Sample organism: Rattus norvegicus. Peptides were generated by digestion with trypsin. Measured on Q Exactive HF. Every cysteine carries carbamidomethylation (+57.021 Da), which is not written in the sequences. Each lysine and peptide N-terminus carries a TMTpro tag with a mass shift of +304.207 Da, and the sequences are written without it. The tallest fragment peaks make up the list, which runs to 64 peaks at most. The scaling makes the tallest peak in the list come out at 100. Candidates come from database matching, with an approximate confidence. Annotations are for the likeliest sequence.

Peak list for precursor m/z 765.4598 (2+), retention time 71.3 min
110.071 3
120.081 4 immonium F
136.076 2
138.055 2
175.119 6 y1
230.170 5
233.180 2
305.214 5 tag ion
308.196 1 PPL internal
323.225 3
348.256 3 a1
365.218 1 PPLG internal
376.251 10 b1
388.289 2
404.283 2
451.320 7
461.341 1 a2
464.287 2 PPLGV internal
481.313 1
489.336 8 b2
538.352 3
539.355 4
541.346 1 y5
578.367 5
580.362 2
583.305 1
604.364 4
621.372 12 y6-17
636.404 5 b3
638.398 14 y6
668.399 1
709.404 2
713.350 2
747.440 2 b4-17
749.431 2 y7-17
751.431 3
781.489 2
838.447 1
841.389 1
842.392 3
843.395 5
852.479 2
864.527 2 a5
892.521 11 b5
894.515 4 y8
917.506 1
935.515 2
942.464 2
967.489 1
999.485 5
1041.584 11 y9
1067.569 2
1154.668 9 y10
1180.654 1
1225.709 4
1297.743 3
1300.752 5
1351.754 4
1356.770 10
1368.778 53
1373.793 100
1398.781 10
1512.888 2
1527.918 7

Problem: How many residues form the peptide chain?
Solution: Residues: 11.

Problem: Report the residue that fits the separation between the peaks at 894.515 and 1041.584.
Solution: With a residue mass of 147.068, phenylalanine (F) matches the gap of 147.069.

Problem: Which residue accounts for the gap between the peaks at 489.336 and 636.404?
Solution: The two peaks differ by 147.068; this matches phenylalanine (F), residue mass 147.068.

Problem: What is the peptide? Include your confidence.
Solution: AIFQQPPLGVR
Estimated confidence: confident

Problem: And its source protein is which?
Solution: ATP-dependent RNA helicase DHX30 (Dhx30, Q5BJS0), residues 715 to 725.